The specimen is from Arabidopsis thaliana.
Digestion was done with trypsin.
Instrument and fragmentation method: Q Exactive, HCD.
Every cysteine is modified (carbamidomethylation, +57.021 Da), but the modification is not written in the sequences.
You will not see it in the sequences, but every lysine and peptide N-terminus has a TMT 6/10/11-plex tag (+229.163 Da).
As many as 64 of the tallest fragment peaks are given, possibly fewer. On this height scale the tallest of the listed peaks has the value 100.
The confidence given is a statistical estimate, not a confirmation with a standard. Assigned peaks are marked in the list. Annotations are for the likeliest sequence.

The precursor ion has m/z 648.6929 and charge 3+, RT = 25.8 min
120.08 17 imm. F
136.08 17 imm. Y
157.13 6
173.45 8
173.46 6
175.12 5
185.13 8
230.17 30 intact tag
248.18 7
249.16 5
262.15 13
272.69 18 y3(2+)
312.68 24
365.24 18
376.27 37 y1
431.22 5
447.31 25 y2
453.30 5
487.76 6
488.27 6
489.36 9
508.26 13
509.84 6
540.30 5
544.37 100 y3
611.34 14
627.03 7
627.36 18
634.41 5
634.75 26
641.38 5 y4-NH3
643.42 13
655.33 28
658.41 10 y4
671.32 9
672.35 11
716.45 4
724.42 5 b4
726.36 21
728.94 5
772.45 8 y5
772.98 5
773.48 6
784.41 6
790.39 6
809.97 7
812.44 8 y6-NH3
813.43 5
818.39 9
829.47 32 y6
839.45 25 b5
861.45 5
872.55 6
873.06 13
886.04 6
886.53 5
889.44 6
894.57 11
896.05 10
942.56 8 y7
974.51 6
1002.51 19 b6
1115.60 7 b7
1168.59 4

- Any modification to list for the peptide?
  No, none to report.

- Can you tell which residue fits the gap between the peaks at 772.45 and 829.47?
  Delta = 57.02; match: glycine (G) (residue mass 57.02).

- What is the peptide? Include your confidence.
  LAFYDYIGNNPAK, 99%

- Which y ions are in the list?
  y1, y2, y3, y4, y5, y6 and y7.